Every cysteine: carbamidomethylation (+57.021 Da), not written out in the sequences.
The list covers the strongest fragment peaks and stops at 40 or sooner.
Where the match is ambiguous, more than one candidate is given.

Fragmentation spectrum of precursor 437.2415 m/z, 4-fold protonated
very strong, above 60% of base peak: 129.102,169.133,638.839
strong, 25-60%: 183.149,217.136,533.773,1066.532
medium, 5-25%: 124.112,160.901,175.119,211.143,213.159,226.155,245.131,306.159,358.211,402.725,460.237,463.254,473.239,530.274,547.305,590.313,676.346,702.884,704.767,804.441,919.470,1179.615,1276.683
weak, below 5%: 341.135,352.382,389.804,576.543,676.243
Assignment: IMPKPIFDKEQLMR
Confidence in the match: confident, 99%
Modified residues: none; Chemical formula: C79H132N20O20S2; Monoisotopic mass: 1744.9368 Da; Mass error: +0.0 ppm; Share of listed intensity explained: 67%
Fragment assignments:
y1: 175.119
internal PI-CO: 183.149
internal PI: 211.143
a2: 217.136
internal PK: 226.155
b2: 245.131
y2: 306.159
internal PIF: 358.211
y6^2: 402.725
y7^2: 460.237
b8-NH3^2: 463.254
internal PIFD: 473.239
y4-NH3: 530.274
y8^2: 533.773
y4: 547.305
y9^2: 590.313
y10^2: 638.839
y5: 676.346
y11^2: 702.884
y6: 804.441
y7: 919.470
y8: 1066.532
y9: 1179.615
y10: 1276.683

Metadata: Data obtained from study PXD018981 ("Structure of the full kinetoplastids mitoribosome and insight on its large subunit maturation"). Species listed for the study: Leishmania tarentolae and Trypanosoma cruzi cruzi. Digest: trypsin. These spectra were measured on Q Exactive.